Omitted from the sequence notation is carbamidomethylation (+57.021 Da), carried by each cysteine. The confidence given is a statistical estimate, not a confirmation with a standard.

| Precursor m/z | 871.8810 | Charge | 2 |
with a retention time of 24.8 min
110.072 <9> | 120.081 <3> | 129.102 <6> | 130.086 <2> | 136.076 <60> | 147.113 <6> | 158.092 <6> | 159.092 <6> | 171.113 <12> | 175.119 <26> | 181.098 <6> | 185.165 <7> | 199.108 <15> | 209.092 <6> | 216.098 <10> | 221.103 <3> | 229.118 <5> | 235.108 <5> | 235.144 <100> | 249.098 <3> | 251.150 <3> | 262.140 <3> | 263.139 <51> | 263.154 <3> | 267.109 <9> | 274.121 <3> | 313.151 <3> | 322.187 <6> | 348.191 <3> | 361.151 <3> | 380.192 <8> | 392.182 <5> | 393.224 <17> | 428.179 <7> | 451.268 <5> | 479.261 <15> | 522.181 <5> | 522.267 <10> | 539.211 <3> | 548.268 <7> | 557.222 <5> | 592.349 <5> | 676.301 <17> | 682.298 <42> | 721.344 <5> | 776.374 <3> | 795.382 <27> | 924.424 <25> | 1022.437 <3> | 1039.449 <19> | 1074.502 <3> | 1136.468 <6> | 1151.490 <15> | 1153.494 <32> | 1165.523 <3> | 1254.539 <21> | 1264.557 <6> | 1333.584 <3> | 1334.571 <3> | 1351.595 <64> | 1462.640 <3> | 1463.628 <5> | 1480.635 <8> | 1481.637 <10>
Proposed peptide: YVEPTNDEICEAFR, very likely, 90%
PTMs: only the fixed ones | Formula: C75H111N19O27S | Matched intensity: 79% | Bonds covered: 12 of 13 | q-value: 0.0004 | Measured neutral mass: 1741.747 Da | Specificity: one end was not made by the enzyme | Order not fixed by the main ion series: Y1-V2
Peak labels: 120.081 [imm. F], 136.076 [imm. Y], 158.092 [y1-NH3], 171.113 [internal-PT-CO], 175.119 [y1], 181.098 [internal-PT-H2O], 199.108 [internal-PT], 216.098 [internal-TN], 229.118 [internal-VE], 235.144 [a2], 263.139 [b2], 274.121 [internal-IC], 313.151 [internal-PTN], 322.187 [y2], 392.182 [b3], 393.224 [y3], 428.179 [internal-PTND], 522.267 [y4], 557.222 [internal-PTNDE], 676.301 [y11++], 682.298 [y5], 795.382 [y6], 924.424 [y7], 1039.449 [y8], 1136.468 [y9-NH3], 1153.494 [y9], 1254.539 [y10], 1333.584 [y11-H2O], 1334.571 [y11-NH3], 1351.595 [y11], 1480.635 [y12], 1481.637 [y12 iso1]

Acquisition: Biological source: Homo sapiens. Recorded for this sample: material: sputum. Cleaved with trypsin. Instrument = Q Exactive HF.